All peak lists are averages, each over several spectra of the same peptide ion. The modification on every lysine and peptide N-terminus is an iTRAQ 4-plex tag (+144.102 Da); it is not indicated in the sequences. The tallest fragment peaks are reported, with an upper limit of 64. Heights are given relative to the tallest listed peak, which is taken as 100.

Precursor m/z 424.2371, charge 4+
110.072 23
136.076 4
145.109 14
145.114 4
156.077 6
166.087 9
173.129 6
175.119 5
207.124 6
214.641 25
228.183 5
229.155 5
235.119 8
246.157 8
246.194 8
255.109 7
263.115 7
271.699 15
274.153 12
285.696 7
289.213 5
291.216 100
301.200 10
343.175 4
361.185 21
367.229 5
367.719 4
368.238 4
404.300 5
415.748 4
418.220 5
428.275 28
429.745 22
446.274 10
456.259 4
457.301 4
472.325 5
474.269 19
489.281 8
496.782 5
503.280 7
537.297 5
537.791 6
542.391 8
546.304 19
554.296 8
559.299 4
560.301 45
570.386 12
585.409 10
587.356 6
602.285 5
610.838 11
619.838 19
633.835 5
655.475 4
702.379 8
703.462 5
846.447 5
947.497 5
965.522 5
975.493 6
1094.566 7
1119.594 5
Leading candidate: ESILDRFNFHK
Confidence in the match: near certain
Not ruled out: nothing close
Formula: C72[13C]6H120N20[15N]2O20; Backbone bonds with an ion: 10 of 10
Labelled peaks:
imm H 110.072
intact tag 145.109
y2²⁺ 214.641
a1 246.157
b1 274.153
y1 291.216
b2-H2O 343.175
b2 361.185
RFN internal 418.220
y2 428.275
b6²⁺ 429.745
a3 446.274
b3-H2O 456.259
b3 474.269
y6²⁺ 496.782
b7²⁺ 503.280
y7²⁺ 554.296
b8²⁺ 560.301
b4 587.356
y8²⁺ 610.838
b9²⁺ 633.835
b5 702.379
b8 1119.594

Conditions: Sample species: Plasmodium falciparum. Fragmentation = HCD.